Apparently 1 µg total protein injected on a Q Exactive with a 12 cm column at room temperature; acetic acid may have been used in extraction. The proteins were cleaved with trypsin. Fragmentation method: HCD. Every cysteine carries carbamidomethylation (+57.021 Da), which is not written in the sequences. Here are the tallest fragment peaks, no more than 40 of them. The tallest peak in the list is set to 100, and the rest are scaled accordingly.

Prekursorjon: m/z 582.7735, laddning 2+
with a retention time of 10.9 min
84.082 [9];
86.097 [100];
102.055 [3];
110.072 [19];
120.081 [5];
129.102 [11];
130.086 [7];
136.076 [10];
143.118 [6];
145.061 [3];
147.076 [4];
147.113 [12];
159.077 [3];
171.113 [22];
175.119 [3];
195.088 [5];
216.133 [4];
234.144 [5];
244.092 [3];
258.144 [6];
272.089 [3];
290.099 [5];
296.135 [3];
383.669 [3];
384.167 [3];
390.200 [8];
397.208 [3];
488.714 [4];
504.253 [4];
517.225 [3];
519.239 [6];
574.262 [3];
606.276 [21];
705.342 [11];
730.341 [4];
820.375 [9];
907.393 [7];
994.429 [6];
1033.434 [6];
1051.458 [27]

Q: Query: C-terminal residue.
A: Lysine, i.e. K.

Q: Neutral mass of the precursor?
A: That works out to 1163.532 Da: (m/z − 1.00728) × 2.

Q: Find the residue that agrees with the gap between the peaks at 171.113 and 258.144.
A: The match is serine (S): gap 87.031, residue mass 87.032.

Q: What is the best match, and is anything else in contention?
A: IGSSDVSENEK (near certain)

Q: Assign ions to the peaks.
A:
imm(K-NH3): 84.082
imm(L/I): 86.097
imm(E): 102.055
y1-H2O: 129.102
y1-NH3: 130.086
a2: 143.118
int GS: 145.061
y1: 147.113
b2: 171.113
int EN: 244.092
b3: 258.144
int SSD-H2O: 272.089
int SSD: 290.099
y3: 390.200
y9-H2O++: 488.714
y10-H2O++: 517.225
y4: 519.239
prec-NH3++: 574.262
y5: 606.276
y6: 705.342
y7: 820.375
y8: 907.393
y9: 994.429
y10-H2O: 1033.434
y10: 1051.458

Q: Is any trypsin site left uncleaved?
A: None were missed.

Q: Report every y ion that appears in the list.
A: y1, y3, y4, y5, y6, y7, y8, y9 and y10.

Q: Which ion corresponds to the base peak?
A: Identity of m/z 86.097: imm(L/I) - the immonium ion of leucine or isoleucine.